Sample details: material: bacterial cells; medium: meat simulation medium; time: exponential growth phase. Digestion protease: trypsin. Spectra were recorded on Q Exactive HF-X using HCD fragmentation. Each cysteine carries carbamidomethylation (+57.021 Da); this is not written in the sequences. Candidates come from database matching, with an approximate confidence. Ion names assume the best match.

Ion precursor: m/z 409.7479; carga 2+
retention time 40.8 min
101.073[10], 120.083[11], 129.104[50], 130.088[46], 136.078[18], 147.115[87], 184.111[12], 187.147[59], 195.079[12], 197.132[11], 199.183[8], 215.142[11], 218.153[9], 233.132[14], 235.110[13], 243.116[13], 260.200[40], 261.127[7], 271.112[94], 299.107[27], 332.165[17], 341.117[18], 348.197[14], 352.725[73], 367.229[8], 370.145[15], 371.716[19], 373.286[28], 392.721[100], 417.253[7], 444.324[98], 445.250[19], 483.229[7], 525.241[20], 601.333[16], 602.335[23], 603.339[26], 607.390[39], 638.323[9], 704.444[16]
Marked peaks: 147.115 is y1+; 260.200 is y2+; 373.286 is y3+; 444.324 is y4+; 607.390 is y5+; 704.444 is y6+; 352.725 is y6++; 129.104 is y1-H2O+; 130.088 is y1-NH3+; 195.079 is b2-NH3+; 184.111 is a2+; 233.132 is internal PY-CO; 235.110 is internal YA; 261.127 is internal PY; 332.165 is internal PYA; 348.197 is internal YAL; 445.250 is internal PYAL; 136.078 is imm(Y)
Putative peptide: NPYALIK - 0.99
Elemental formula: C39H63N9O10 | Mass error: +14.0 ppm | Backbone bonds with an ion: 6 of 6 | Source protein: Glycosyl transferase family 1 domain-containing protein (CNY62_04685, A0A1D2LXV5) | Species: Brochothrix thermosphacta | Precursor neutral mass: 817.481 Da | Stretches of unproven order: none